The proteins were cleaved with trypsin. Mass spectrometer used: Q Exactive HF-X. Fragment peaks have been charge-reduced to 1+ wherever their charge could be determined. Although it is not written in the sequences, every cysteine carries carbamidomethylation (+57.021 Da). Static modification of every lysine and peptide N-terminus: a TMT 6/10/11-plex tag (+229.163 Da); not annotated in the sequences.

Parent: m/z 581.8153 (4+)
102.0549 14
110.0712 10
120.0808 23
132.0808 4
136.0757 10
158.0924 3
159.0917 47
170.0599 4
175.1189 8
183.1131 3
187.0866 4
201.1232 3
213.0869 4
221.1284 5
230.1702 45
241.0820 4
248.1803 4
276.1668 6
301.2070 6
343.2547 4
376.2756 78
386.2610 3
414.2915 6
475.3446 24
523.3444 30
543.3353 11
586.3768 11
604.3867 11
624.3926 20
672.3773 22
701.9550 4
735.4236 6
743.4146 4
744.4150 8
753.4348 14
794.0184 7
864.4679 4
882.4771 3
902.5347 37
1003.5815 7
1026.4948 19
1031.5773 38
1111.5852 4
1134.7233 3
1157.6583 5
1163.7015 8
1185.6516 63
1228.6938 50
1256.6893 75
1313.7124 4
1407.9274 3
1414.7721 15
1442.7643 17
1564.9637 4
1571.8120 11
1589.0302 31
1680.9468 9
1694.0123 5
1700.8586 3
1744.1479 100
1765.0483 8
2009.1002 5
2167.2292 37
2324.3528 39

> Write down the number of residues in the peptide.
14 residues.

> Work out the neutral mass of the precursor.
Evaluating 4 × (m/z − 1.00728) gives 2323.232 Da.

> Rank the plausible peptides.
1. AEKDEPGAWEETFK: 99%

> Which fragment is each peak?
immonium E 102.0549
immonium F 120.0808
immonium W 159.0917
intact tag 230.1702
b1 301.2070
y1 376.2756
y2 523.3444
y3 624.3926
y4-H2O 735.4236
y4 753.4348
y5-H2O 864.4679
y5 882.4771
b4 902.5347
a5 1003.5815
b5 1031.5773
a7 1157.6583
b7 1185.6516
a8 1228.6938
b8 1256.6893
a9 1414.7721
b9 1442.7643
b10 1571.8120
b11 1700.8586

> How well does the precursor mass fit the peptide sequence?
Against the calculated m/z of 581.8149, the error is +0.7 ppm.

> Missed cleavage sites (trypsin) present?
1 in total, after K3.

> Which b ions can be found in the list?
b1, b4, b5, b7, b8, b9, b10 and b11.